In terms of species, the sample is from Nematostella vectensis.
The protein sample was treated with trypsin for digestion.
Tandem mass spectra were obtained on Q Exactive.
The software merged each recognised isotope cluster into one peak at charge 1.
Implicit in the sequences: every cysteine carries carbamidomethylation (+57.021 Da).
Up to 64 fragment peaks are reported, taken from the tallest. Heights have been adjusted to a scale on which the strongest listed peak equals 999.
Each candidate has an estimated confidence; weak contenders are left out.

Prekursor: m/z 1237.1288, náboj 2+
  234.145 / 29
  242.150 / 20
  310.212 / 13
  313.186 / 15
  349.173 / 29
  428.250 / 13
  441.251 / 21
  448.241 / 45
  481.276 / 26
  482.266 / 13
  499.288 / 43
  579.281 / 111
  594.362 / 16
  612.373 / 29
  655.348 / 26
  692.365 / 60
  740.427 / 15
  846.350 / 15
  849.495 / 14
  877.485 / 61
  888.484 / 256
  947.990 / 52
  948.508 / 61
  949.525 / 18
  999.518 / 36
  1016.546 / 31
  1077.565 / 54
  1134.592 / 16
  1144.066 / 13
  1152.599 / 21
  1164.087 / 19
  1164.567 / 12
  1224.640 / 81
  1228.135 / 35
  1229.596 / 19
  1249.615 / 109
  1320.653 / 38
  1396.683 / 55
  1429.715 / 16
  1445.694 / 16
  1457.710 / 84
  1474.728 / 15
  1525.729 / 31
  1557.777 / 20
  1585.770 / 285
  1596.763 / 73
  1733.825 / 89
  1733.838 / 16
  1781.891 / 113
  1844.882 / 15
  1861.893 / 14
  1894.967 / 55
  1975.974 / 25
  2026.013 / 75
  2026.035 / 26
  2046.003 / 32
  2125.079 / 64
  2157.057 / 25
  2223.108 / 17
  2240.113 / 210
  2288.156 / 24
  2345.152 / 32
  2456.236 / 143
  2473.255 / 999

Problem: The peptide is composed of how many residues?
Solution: 23 residues long.

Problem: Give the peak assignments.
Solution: {"234.145": "y2 +SK", "349.173": "y3 +D", "448.241": "y4 +V", "579.281": "y5 +M", "692.365": "y6 +I", "888.484": "y8 +PV", "1016.546": "y9 +Q", "1224.640": "y11 +AH", "1396.683": "y13 +GD", "1525.729": "y14 +E", "1596.763": "y15 +A", "1733.825": "y16 +H", "1861.893": "y17 +Q", "2046.003": "y19 +AL", "1144.066": "y21^2 +LQ", "428.250": "b4", "499.288": "b5 +A", "612.373": "b6 +L", "740.427": "b7 +Q", "877.485": "b8 +H", "1077.565": "b10 +AE", "1134.592": "b11 +G", "1249.615": "b12 +D", "1320.653": "b13 +A", "1457.710": "b14 +H", "1585.770": "b15 +Q", "1781.891": "b17 +PV", "1894.967": "b18 +I", "947.990": "b18^2", "2026.013": "b19 +M", "2125.079": "b20 +V", "2240.113": "b21 +D", "1164.087": "b22^2 +S", "999.518": "y9-NH3", "2157.057": "y20-NH3", "481.276": "b5-H2O", "482.266": "b5-NH3", "594.362": "b6-H2O", "849.495": "a8", "1429.715": "a14", "1557.777": "a15", "1228.135": "precursor-H2O^2", "2473.255": "precursor", "242.150": "int(LQ)", "310.212": "int(PVI)", "313.186": "int(LQA)", "441.251": "int(PVIM)", "655.348": "int(PVIMVD)"}

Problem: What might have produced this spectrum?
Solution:
1. SVLQALQHAEGDAHQPVIMVDSK: 0.99

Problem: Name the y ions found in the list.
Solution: y2, y3, y4, y5, y6, y8, y9, y11, y13, y14, y15, y16, y17, y19 and y21.